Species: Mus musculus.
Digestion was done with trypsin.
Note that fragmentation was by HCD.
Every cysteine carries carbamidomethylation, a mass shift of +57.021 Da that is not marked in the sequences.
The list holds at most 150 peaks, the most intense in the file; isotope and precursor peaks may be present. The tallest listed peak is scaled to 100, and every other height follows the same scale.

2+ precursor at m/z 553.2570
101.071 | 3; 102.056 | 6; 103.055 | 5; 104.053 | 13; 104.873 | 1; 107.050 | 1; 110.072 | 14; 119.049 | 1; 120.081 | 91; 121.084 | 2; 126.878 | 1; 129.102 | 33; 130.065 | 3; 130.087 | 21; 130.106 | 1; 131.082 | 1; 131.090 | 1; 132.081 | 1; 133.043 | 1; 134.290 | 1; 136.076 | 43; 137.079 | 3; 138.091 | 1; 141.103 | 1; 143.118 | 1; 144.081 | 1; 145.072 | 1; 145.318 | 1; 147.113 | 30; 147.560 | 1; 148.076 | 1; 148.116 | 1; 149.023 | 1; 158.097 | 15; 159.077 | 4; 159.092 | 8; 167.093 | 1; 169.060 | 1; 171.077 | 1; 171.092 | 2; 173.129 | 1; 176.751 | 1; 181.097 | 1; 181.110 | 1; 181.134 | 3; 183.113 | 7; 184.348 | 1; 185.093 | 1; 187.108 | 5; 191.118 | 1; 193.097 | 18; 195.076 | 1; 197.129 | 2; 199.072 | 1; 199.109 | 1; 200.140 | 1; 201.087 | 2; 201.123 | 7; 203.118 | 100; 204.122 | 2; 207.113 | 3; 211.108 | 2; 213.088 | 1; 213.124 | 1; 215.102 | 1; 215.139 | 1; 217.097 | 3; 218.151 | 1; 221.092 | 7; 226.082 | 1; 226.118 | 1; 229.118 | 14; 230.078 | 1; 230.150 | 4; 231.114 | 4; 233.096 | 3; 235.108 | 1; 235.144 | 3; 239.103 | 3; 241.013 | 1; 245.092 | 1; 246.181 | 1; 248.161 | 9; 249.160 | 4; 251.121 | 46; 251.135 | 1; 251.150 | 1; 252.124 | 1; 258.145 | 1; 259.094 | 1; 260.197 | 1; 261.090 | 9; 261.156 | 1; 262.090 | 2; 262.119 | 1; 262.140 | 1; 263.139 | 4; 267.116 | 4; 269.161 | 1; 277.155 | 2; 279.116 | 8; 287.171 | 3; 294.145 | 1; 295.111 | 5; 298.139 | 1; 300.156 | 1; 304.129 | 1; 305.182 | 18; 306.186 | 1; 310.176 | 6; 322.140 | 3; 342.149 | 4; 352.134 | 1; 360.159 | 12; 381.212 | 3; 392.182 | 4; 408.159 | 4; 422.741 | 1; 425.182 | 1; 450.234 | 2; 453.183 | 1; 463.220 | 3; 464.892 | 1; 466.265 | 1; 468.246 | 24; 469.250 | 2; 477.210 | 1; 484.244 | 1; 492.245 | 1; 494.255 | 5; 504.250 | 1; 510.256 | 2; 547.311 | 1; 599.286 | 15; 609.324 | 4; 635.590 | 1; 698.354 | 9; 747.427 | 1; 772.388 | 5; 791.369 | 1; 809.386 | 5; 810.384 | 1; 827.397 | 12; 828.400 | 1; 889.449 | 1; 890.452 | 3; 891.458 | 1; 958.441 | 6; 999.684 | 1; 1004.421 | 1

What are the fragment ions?
147.11: y1 +K
248.16: y2 +T
305.18: y3 +G
468.25: y4 +Y
599.29: y5 +M
698.35: y6 +V
827.40: y7 +E
958.44: y8 +M
279.12: b2 +FM
408.16: b3 +E
129.10: y1-H2O
130.09: y1-NH3
230.15: y2-H2O
287.17: y3-H2O
450.23: y4-H2O
809.39: y7-H2O
251.12: a2
131.08: internal GT-CO
159.08: internal GT
201.12: internal EV-CO
211.11: internal EV-H2O
229.12: internal EV
231.11: internal VM
233.10: internal ME-CO
261.09: internal ME
267.12: internal MY-CO
295.11: internal MY
304.13: internal YGT-H2O
322.14: internal YGT
342.15: internal MEV-H2O
352.13: internal MYG
360.16: internal MEV
453.18: internal MYGT
102.06: immonium E
104.05: immonium M
120.08: immonium F
136.08: immonium Y
121.08: immonium F isotope
130.11: y1-H2O isotope
131.09: y1-NH3 isotope
137.08: immonium Y isotope
148.12: y1 isotope
252.12: a2 isotope
306.19: y3 isotope
469.25: y4 isotope
810.38: y7-H2O isotope
828.40: y7 isotope

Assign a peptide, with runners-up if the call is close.
FMEVMYGTK
Confidence: very high
Likely co-fragmented peptide: GYIYVEAYK (2+, m/z 553.28): b2 221.09, y2 310.18, y3 381.21, y4 510.26, y5 609.32, y6 772.39